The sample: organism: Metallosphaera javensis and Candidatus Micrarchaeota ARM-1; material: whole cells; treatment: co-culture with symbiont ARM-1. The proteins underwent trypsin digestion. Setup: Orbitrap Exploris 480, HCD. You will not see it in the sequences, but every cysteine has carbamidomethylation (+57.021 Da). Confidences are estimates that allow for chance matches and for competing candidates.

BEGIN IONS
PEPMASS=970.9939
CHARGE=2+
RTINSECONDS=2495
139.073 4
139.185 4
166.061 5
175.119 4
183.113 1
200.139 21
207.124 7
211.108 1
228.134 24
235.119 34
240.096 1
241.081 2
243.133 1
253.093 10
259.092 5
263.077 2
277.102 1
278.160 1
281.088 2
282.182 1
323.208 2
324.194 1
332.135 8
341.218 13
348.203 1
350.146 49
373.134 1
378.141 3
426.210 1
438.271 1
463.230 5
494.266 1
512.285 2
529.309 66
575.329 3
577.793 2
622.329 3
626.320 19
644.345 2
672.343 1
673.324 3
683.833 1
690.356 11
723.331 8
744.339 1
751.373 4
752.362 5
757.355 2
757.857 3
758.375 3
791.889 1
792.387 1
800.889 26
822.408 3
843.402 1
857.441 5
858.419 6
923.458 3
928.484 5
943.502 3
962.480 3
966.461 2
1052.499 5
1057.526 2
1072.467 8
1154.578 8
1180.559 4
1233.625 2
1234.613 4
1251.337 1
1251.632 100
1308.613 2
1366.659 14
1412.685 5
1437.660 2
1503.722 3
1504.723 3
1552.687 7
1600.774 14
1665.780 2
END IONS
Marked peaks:
ion	m/z
y1 +R	175.119
y5	529.309
y7 +ND	758.375
y8 +V	857.441
y9 +A	928.484
y10 +E	1057.526
y11 +P	1154.578
y11++	577.793
y12 +P	1251.632
y12++	626.320
y13 +D	1366.659
y13++	683.833
y14 +H	1503.722
y14++	752.362
y15 +P	1600.774
y15++	800.889
b2 +NL	228.134
b3 +L	341.218
b4 +P	438.271
b5 +H	575.329
b6 +D	690.356
b13	1412.685
y5-NH3	512.285
y12-H2O	1233.625
y12-NH3	1234.613
y15-H2O++	791.889
b2-NH3	211.108
b3-H2O	323.208
b3-NH3	324.194
b6-H2O	672.343
b6-NH3	673.324
a2	200.139
precursor-NH3++	962.480
PH-CO internal	207.124
PH internal	235.119
HD internal	253.093
LPH internal	348.203
PHD internal	350.146
LPHD internal	463.230
y15-H2O++ isotope	792.387
y14 isotope	1504.723
Rank 1: NLLPHDPPEAVNDPSGIR (0.99)
Formula: C84H133N25O28
Theoretical neutral mass: 1939.9752 Da
Precursor error: -1.0 ppm
Intensity explained: 81%
Cleavages seen: 12 of 17
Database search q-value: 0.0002
Neutral mass: 1939.973 Da